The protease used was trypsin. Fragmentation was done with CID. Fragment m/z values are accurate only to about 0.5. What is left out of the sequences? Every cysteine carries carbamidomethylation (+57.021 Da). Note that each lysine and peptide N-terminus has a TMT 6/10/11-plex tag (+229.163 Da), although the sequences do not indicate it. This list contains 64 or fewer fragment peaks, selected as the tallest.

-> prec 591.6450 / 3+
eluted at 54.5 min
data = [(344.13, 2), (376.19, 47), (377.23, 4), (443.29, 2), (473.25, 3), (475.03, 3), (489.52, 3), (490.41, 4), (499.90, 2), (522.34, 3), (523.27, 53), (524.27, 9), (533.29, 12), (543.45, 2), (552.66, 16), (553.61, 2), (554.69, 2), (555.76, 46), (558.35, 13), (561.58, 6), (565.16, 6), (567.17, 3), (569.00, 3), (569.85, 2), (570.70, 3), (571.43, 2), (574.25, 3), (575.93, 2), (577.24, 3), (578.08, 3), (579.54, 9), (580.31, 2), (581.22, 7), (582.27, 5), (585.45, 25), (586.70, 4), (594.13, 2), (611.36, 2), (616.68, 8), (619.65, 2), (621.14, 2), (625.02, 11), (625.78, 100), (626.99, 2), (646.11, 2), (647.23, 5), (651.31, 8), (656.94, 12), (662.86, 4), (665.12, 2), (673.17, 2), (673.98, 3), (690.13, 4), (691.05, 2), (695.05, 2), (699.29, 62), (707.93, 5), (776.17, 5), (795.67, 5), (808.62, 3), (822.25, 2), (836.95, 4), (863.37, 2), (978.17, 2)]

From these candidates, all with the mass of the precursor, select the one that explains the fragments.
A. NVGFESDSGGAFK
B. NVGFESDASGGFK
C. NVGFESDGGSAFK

Best fit: A
Matches (b and y ions) = 13 for A, 11 for B and 11 for C.

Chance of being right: 0.99
Ion assignments: y1 = 376.19; y1+i = 377.23; b2 = 443.29; y2 = 523.27; y2+i = 524.27; b8²⁺ = 533.29; b9-H2O²⁺ = 552.66; b11-H2O²⁺ = 616.68; b11²⁺ = 625.78; b4 = 647.23; y4 = 651.31; y11-H2O²⁺ = 656.94; b12²⁺ = 699.29; b6 = 863.37